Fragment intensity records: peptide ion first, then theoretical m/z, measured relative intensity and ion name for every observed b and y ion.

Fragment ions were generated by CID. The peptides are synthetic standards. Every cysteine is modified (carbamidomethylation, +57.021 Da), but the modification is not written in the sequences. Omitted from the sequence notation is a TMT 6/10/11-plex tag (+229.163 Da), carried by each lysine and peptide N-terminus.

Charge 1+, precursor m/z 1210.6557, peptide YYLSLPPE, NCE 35
(966.550, 4)(b6) (869.497, 100)(b5) (756.413, 37)(b4) (669.381, 12)(b3) (556.297, 7)(b2) (393.234, 2)(b1)

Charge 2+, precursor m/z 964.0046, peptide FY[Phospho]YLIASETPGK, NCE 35
(1551.733, 7)(b11) (1550.771, 7)(y11) (1494.712, 1)(b10) (1397.659, 11)(b9) (1307.741, 10)(y10) (1296.611, 17)(b8) (1167.569, 4)(b7) (1144.677, 15)(y9) (1080.537, 71)(b6) (1031.593, 32)(y8)
(1009.500, 95)(b5) (918.509, 92)(y7) (896.416, 61)(b4) (847.472, 65)(y6) (783.332, 24)(b3) (760.440, 20)(y5) (631.398, 54)(y4) (620.268, 13)(b2) (530.350, 100)(y3) (433.297, 9)(y2)
(377.239, 13)(b1) (376.276, 21)(y1)

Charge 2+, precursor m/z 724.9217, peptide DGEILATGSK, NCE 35
(1104.646, 28)(y9) (1073.568, 14)(b9) (1047.625, 7)(y8) (986.536, 13)(b8) (929.514, 21)(b7) (918.582, 41)(y7) (828.466, 73)(b6) (805.498, 66)(y6) (757.429, 58)(b5) (692.414, 85)(y5)
(644.345, 66)(b4) (621.377, 100)(y4) (531.261, 79)(b3) (520.329, 42)(y3) (463.308, 26)(y2) (459.795, 1)(y7^2+) (402.219, 8)(b2) (376.276, 27)(y1) (345.197, 23)(b1)

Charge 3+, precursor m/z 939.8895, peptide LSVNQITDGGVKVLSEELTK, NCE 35
(1718.046, 4)(y12) (1504.935, 5)(y9) (1313.726, 7)(b11) (1238.207, 36)(y19^2+) (1221.696, 13)(b19^2+) (1214.658, 4)(b10) (1194.691, 8)(y18^2+) (1171.173, 13)(b18^2+) (1157.636, 4)(b9) (1147.677, 11)(y8)
(1145.157, 16)(y17^2+) (1114.631, 25)(b17^2+) (1100.615, 63)(b8) (1088.135, 5)(y16^2+) (1050.109, 14)(b16^2+) (1048.609, 15)(y7) (1024.106, 11)(y15^2+) (985.588, 13)(b7) (967.564, 15)(y14^2+) (935.525, 1)(y6)
(917.040, 18)(y13^2+) (885.530, 38)(b13^2+) (884.540, 16)(b6) (859.527, 100)(y12^2+) (848.493, 12)(y5) (835.996, 24)(b12^2+) (831.016, 7)(y11^2+) (802.505, 3)(y10^2+) (771.456, 12)(b5) (752.971, 16)(y9^2+)
(719.450, 13)(y4) (643.398, 8)(b4) (590.407, 15)(y3) (529.355, 6)(b3) (477.323, 10)(y2) (430.286, 7)(b2) (376.276, 9)(y1) (343.254, 5)(b1)

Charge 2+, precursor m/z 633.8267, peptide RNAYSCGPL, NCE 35
(1038.499, 64)(b7) (981.477, 9)(b6) (881.382, 2)(y8) (821.447, 18)(b5) (767.339, 3)(y7) (734.415, 41)(b4) (696.302, 6)(y6) (571.351, 20)(b3) (568.279, 100)(b8^2+) (533.239, 19)(y5)
(519.753, 71)(b7^2+) (500.314, 19)(b2) (491.242, 45)(b6^2+) (446.207, 34)(y4) (411.227, 13)(b5^2+) (386.271, 12)(b1) (367.711, 12)(b4^2+) (286.176, 25)(y3) (229.155, 52)(y2)

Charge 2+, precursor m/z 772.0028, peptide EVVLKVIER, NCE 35
(1368.887, 63)(b8) (1239.844, 14)(b7) (1184.793, 43)(y8) (1126.760, 16)(b6) (1085.724, 48)(y7) (1027.692, 23)(b5) (986.656, 40)(y6) (873.572, 26)(y5) (684.947, 100)(b8^2+) (670.434, 22)(b4)
(620.426, 55)(b7^2+) (592.900, 58)(y8^2+) (563.884, 42)(b6^2+) (557.350, 34)(b3) (543.366, 6)(y7^2+) (516.314, 24)(y4) (514.349, 24)(b5^2+) (493.832, 5)(y6^2+) (458.281, 38)(b2) (437.290, 2)(y5^2+)
(417.246, 6)(y3) (359.213, 44)(b1) (304.162, 3)(y2)

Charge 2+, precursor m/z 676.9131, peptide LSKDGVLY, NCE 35
(1058.661, 2)(b6) (1010.572, 10)(y7) (959.593, 2)(b5) (923.540, 1)(y6) (902.571, 2)(b4) (787.544, 1)(b3) (586.376, 61)(b7^2+) (529.834, 56)(b6^2+) (505.790, 2)(y7^2+) (480.300, 13)(b5^2+)
(451.789, 100)(b4^2+) (430.286, 2)(b2) (394.234, 3)(y3) (343.254, 5)(b1)

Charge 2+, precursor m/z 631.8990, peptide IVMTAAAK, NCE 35
(920.544, 100)(y7) (887.522, 35)(b7) (821.475, 67)(y6) (816.485, 41)(b6) (745.448, 33)(b5) (690.435, 48)(y5) (674.411, 24)(b4) (589.387, 59)(y4) (573.363, 54)(b3) (518.350, 46)(y3)
(447.313, 57)(y2) (442.323, 65)(b2) (376.276, 59)(y1) (345.721, 7)(y5^2+) (343.254, 65)(b1)

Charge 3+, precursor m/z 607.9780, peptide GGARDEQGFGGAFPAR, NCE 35
(1479.718, 2)(b13) (1332.649, 2)(b12) (1251.575, 2)(y12) (1147.569, 2)(b9) (1136.548, 11)(y11) (1007.506, 23)(y10) (1000.501, 3)(b8) (943.479, 1)(b7) (879.447, 25)(y9) (824.407, 61)(b15^2+)
(822.426, 13)(y8) (815.421, 7)(b6) (788.889, 26)(b14^2+) (768.371, 7)(y15^2+) (740.363, 92)(b13^2+) (686.378, 7)(b5) (675.357, 66)(y7) (666.828, 100)(b12^2+) (631.310, 16)(b11^2+) (626.291, 3)(y12^2+)
(618.336, 18)(y6) (602.799, 25)(b10^2+) (574.288, 17)(b9^2+) (571.351, 13)(b4) (568.778, 1)(y11^2+) (561.314, 7)(y5) (504.257, 3)(y10^2+) (500.754, 18)(b8^2+) (490.277, 15)(y4) (472.243, 14)(b7^2+)
(415.250, 11)(b3) (411.716, 2)(y8^2+) (408.214, 56)(b6^2+) (344.213, 15)(b2) (343.209, 60)(y3) (287.192, 2)(b1) (286.179, 7)(b4^2+) (246.156, 2)(y2) (245.642, 3)(y4^2+) (175.119, 5)(y1)

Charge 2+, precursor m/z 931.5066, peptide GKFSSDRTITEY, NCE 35
(1575.822, 1)(y11) (1450.842, 1)(b9) (1218.564, 8)(y10) (1080.609, 96)(b6) (1071.495, 8)(y9) (984.463, 4)(y8) (965.582, 3)(b5) (897.431, 3)(y7) (878.550, 4)(b4) (840.970, 100)(b11^2+)
(791.518, 6)(b3) (788.414, 5)(y11^2+) (782.404, 82)(y6) (776.448, 9)(b10^2+) (725.925, 9)(b9^2+) (669.383, 4)(b8^2+) (644.450, 8)(b2) (618.859, 10)(b7^2+) (540.808, 14)(b6^2+)

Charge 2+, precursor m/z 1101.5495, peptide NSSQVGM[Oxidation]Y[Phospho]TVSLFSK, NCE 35
(1858.886, 7)(y14) (1826.823, 11)(b14) (1771.854, 9)(y13) (1739.791, 10)(b13) (1684.822, 3)(y12) (1592.723, 16)(b12) (1556.763, 23)(y11) (1479.639, 8)(b11) (1457.695, 58)(y10) (1400.673, 12)(y9)
(1392.607, 19)(b10) (1293.538, 3)(b9) (1253.638, 22)(y8) (1192.491, 11)(b8) (1010.608, 32)(y7) (949.461, 20)(b7) (929.947, 2)(y14^2+) (909.561, 24)(y6) (886.431, 10)(y13^2+) (842.915, 9)(y12^2+)
(810.492, 72)(y5) (802.426, 32)(b6) (778.885, 7)(y11^2+) (745.404, 100)(b5) (729.351, 9)(y10^2+) (723.460, 36)(y4) (646.336, 89)(b4) (627.323, 7)(y8^2+) (610.376, 45)(y3) (518.277, 22)(b3)
(505.808, 2)(y7^2+) (463.308, 47)(y2) (431.245, 17)(b2) (376.276, 79)(y1) (344.213, 12)(b1)

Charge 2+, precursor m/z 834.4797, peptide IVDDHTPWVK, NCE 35
(1325.705, 11)(y9) (1292.684, 17)(b9) (1226.637, 9)(y8) (1193.615, 5)(b8) (1111.610, 37)(y7) (996.583, 68)(y6) (910.483, 31)(b6) (859.524, 19)(y5) (809.435, 17)(b5) (758.476, 100)(y4)
(672.377, 97)(b4) (663.356, 3)(y9^2+) (661.423, 5)(y3) (646.845, 2)(b9^2+) (557.350, 53)(b3) (556.309, 3)(y7^2+) (475.344, 11)(y2) (442.323, 9)(b2) (376.276, 28)(y1) (343.254, 12)(b1)